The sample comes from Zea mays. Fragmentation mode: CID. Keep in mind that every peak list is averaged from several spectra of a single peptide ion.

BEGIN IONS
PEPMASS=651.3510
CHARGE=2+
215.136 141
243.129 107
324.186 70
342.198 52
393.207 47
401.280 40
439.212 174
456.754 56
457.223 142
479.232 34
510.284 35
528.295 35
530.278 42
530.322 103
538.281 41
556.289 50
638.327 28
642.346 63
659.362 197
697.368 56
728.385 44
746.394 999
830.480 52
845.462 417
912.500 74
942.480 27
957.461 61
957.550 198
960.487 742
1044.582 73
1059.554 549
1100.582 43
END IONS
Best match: EIVDVSEEILR, very strong, 99%
Modifications: none
Formula: C56H96N14O21
Monoisotopic mass: 1300.6874 Da
Matched intensity: 83%
Order taken from the database: E1-I2, I9-R11
Peak labels:
215.14 → a2
243.13 → b2
324.19 → b3-H2O
342.20 → b3
401.28 → y3
439.21 → b4-H2O
457.22 → b4
528.30 → a5
530.28 → y9 2+
530.32 → y4
538.28 → b5-H2O
556.29 → b5
659.36 → y5
728.39 → y6-H2O
746.39 → y6
845.46 → y7
942.48 → y8-H2O
960.49 → y8
1059.55 → y9